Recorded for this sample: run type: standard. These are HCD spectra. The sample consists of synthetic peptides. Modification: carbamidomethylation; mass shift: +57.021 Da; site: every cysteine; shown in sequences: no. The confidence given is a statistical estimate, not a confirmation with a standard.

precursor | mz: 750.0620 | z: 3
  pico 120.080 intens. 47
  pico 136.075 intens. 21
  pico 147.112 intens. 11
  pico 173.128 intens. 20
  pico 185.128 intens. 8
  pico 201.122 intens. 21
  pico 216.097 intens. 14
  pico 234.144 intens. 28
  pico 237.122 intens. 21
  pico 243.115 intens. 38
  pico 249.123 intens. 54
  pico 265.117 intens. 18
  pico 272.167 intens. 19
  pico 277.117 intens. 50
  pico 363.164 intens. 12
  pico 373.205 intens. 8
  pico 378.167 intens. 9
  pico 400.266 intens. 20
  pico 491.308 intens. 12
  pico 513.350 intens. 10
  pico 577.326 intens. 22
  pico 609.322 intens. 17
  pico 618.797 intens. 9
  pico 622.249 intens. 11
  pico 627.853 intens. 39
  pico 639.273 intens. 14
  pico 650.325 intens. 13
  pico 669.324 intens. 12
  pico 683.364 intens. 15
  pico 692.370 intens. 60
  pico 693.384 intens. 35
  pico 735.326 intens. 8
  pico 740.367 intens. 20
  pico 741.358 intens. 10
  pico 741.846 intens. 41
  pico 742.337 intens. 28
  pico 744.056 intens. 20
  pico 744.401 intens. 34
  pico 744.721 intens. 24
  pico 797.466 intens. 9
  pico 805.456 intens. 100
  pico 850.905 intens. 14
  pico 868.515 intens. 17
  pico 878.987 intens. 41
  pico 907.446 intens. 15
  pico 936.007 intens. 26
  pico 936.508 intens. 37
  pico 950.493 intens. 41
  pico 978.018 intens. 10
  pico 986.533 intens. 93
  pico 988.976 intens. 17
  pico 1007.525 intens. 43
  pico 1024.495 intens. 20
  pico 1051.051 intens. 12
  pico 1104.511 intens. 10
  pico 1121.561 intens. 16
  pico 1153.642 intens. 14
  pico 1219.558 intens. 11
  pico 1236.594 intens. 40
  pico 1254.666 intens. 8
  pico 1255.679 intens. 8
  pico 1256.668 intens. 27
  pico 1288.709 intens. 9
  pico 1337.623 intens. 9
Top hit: FETNFLLETGDIAFHIKPR
Certainty: 99%
Modified residues: none
Molecular formula: C105H158N26O29
Calculated monoisotopic mass: 2247.1688 Da
Precursor mass error: -2.1 ppm
Neutral mass: 2247.164 Da
Order not fixed by the main ion series: G10-D11, F14-H15, P18-R19
Explained peaks: 272.167 y2; 400.266 y3; 513.350 y4; 797.466 y6; 868.515 y7; 491.308 y8 2+; 1153.642 y10; 577.326 y10 2+; 627.853 y11 2+; 692.370 y12 2+; 805.456 y14 2+; 878.987 y15 2+; 936.007 y16 2+; 986.533 y17 2+; 1051.051 y18 2+; 277.117 b2; 378.167 b3; 639.273 b5; 683.364 y12-H2O 2+; 978.018 y17-NH3 2+; 622.249 b5-NH3; 735.326 b6-NH3; 249.123 a2; 744.056 prec-H2O 3+; 185.128 int. IA; 216.097 int. TN; 363.164 int. TNF; 120.080 immonium F; 936.508 y16 2+ 13C